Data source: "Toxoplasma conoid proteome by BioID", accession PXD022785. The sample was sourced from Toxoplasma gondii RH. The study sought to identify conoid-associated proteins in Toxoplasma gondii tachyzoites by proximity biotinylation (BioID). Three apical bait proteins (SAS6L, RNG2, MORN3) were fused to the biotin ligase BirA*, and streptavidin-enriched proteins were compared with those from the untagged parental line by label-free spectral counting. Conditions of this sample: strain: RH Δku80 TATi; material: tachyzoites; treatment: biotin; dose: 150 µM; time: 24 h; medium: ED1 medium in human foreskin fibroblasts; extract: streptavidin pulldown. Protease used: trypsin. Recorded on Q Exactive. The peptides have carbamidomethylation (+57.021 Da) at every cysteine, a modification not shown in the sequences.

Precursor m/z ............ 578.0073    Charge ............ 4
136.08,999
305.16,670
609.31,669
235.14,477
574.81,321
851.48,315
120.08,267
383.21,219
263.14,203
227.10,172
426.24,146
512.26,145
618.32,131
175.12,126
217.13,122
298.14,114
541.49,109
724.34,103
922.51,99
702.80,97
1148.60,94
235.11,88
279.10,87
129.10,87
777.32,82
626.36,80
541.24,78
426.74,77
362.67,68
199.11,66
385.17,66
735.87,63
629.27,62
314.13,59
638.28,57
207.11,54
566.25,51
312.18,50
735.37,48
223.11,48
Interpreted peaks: y1 +R at 175.12 | y2 +H at 312.18 | y3 +A at 383.21 | y4 +E at 512.26 | y5 +P at 609.31 | y5(2+) at 305.16 | y6 +D at 724.34 | y6(2+) at 362.67 | y20(4+) at 541.24 | b14-H2O(2+) at 702.80 | a2 at 217.13 | int PE-CO at 199.11 | int PE at 227.10 | int YD at 279.10 | int PEA at 298.14 | imm(F) at 120.08 | imm(Y) at 136.08 | y20(4+) isotope at 541.49
Proposed sequence: FPGYSKPEGEGEGSYDPEAHR
Match probability: 90%
Modified residues: none
Molecular formula: C101H141N27O36
Error: -1.4 ppm
Matched intensity: 61%
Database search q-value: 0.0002
Protein's organism: Toxoplasma gondii
Neutral mass: 2308.000 Da